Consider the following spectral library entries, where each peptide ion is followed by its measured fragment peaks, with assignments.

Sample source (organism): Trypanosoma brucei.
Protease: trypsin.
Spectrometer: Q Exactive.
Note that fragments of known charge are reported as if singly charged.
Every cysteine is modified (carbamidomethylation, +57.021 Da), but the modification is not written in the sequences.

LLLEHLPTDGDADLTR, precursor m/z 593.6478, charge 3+
101.072 | 133; 102.056 | 219 imm(E); 104.054 | 64
110.072 | 309 imm(H); 112.087 | 56 imm(R-NH3); 120.081 | 596
129.103 | 405; 130.087 | 63; 131.118 | 111
133.043 | 161; 136.076 | 371; 143.118 | 153
147.113 | 124; 155.082 | 95; 157.097 | 54
157.134 | 56; 158.093 | 57 y1-NH3; 159.077 | 87
159.092 | 66; 171.113 | 119; 171.149 | 274
173.129 | 63; 175.119 | 389 y1; 183.149 | 139
185.165 | 143; 187.072 | 60; 197.129 | 56
199.145 | 75; 199.181 | 636 a2; 201.124 | 140
211.145 | 54; 213.160 | 57; 215.139 | 76
217.082 | 63; 217.134 | 78; 219.150 | 156
221.128 | 62; 223.156 | 77; 227.176 | 207 b2
228.135 | 90; 229.118 | 58; 232.141 | 119
233.165 | 58; 239.095 | 75; 244.129 | 66 y4-NH3 2+
246.128 | 73; 251.151 | 165; 262.151 | 144
267.109 | 95; 274.125 | 63; 285.010 | 116
286.141 | 63; 299.063 | 71; 331.220 | 93
355.070 | 431; 362.182 | 70 LEH-H2O internal; 370.172 | 83
380.193 | 594 LEH internal; 389.251 | 210 y3; 408.189 | 87
456.285 | 63; 460.254 | 470; 465.285 | 98
476.249 | 70; 493.277 | 292 LLEH internal; 504.279 | 159 y4
573.340 | 98; 575.320 | 319 y5; 578.370 | 71 a5
589.330 | 54; 606.363 | 181 b5; 630.357 | 471
655.380 | 54; 658.416 | 84; 673.406 | 53
690.346 | 76 y6; 719.447 | 90 b6; 726.427 | 59
732.371 | 61; 736.403 | 54; 747.358 | 370 y7
772.474 | 120; 790.392 | 123; 825.487 | 114
837.450 | 89; 847.409 | 143; 862.394 | 202 y8
963.437 | 91 y9; 1042.476 | 186 y10-H2O; 1060.492 | 999 y10
1072.595 | 87; 1086.610 | 93; 1173.579 | 102 y11
1197.652 | 146; 1278.611 | 192; 1406.658 | 103
1408.642 | 115; 1503.761 | 60 b14; 1521.734 | 118
2070.948 | 74
Reliability: 99%

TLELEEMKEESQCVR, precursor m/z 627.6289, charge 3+
101.072 | 101 imm(Q); 102.055 | 78 imm(E); 104.053 | 19 imm(M)
110.072 | 35; 120.081 | 116; 129.103 | 295
130.065 | 28; 130.086 | 40; 133.044 | 13 imm(C(cam))
136.076 | 160; 142.123 | 17; 143.118 | 79
147.113 | 62; 155.082 | 17; 157.133 | 22
159.076 | 32; 159.092 | 14; 169.133 | 34
171.113 | 37; 173.092 | 66; 173.129 | 201
175.119 | 220 y1; 183.077 | 16; 183.113 | 20
185.164 | 26; 187.144 | 999 a2; 197.129 | 50 b2-H2O
201.087 | 146; 201.124 | 96; 215.139 | 366 b2
217.137 | 19; 225.123 | 60 LE-H2O internal; 228.135 | 36
241.082 | 20 EE-H2O internal; 243.134 | 118 LE internal; 244.166 | 42
245.132 | 19; 246.157 | 15; 259.092 | 73 EE internal
260.142 | 20 MK internal; 272.162 | 52; 290.146 | 175
296.161 | 13; 312.155 | 15; 314.168 | 14
334.145 | 16; 344.181 | 78 b3; 354.165 | 34 ELE-H2O internal
372.176 | 64 ELE internal; 405.173 | 42; 430.230 | 14
434.218 | 32 y3; 483.209 | 14; 501.222 | 32 ELEE internal
527.769 | 47; 533.267 | 49; 557.273 | 24
560.279 | 113; 562.280 | 62 y4; 607.762 | 16
629.275 | 14; 636.793 | 14; 649.308 | 120 y5
659.342 | 59; 680.334 | 197; 693.332 | 40
712.810 | 90 y11 2+; 747.393 | 13; 757.852 | 42
778.350 | 178 y6; 807.380 | 26; 820.428 | 22
821.411 | 34; 822.423 | 52; 824.866 | 80 y13-H2O 2+
825.383 | 59; 827.411 | 92; 832.360 | 13
843.380 | 25; 889.391 | 53; 907.392 | 334 y7
911.446 | 14; 923.494 | 54; 924.422 | 62
941.444 | 256; 1022.540 | 17; 1035.488 | 278 y8
1039.495 | 82; 1054.537 | 19; 1100.514 | 15
1166.528 | 188 y9; 1236.596 | 114; 1255.592 | 80
1277.559 | 69 y10-H2O; 1295.557 | 29; 1295.568 | 62 y10
1406.603 | 76 y11-H2O; 1465.794 | 117; 1537.698 | 224 y12
1666.742 | 418 y13
Reliability: 99%

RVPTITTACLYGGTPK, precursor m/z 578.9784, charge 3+
101.071 | 134; 102.055 | 94; 104.053 | 36
110.072 | 153; 120.081 | 175; 129.066 | 56
129.103 | 657 y1-H2O; 130.086 | 81 y1-NH3; 133.043 | 167 imm(C(cam))
133.086 | 79; 136.076 | 999 imm(Y); 143.118 | 335
145.097 | 56; 147.113 | 165 y1; 155.082 | 35
157.097 | 78; 159.077 | 47; 167.056 | 79
167.082 | 49; 171.113 | 173; 171.149 | 157
173.092 | 37; 173.129 | 73; 175.119 | 276
181.097 | 39; 183.149 | 69; 185.092 | 77
185.165 | 58; 197.129 | 43; 199.144 | 56
201.124 | 85; 226.118 | 69; 226.155 | 72 y2-H2O
228.134 | 102; 235.144 | 235; 244.165 | 320 y2
246.128 | 140; 251.102 | 105; 251.150 | 82
262.151 | 113; 272.172 | 83; 288.193 | 95
292.130 | 517; 301.188 | 36; 344.202 | 52
350.167 | 57; 363.203 | 263; 384.224 | 34 y4-H2O
386.187 | 39; 391.198 | 153 LYGG internal; 403.210 | 206
429.724 | 35; 448.224 | 66 y8 2+; 454.277 | 206 b4
459.258 | 150 y5; 462.232 | 114; 523.337 | 39
539.366 | 51 a5; 559.281 | 42; 564.299 | 33
567.364 | 280 b5; 589.274 | 456; 604.300 | 50 y6-H2O
620.274 | 34; 622.319 | 330 y6; 634.280 | 300
638.292 | 166; 650.392 | 96; 650.400 | 51 b6-H2O
668.410 | 66 b6; 678.308 | 73; 678.819 | 65
700.309 | 134; 708.318 | 127; 717.336 | 576
733.358 | 110; 733.436 | 188; 735.402 | 166 y7
751.448 | 133 b7-H2O; 769.457 | 65 b7; 790.389 | 77
808.396 | 598; 816.401 | 412; 822.483 | 55 b8-H2O
823.340 | 98; 840.492 | 65 b8; 859.430 | 99
877.424 | 39 y8-H2O; 893.447 | 102; 895.432 | 262 y8
902.453 | 142; 909.518 | 85; 921.483 | 140
922.475 | 41; 966.463 | 79 y9; 986.380 | 147
1000.512 | 113 b9; 1077.594 | 42; 1217.575 | 39
1373.632 | 333
Reliability: 99%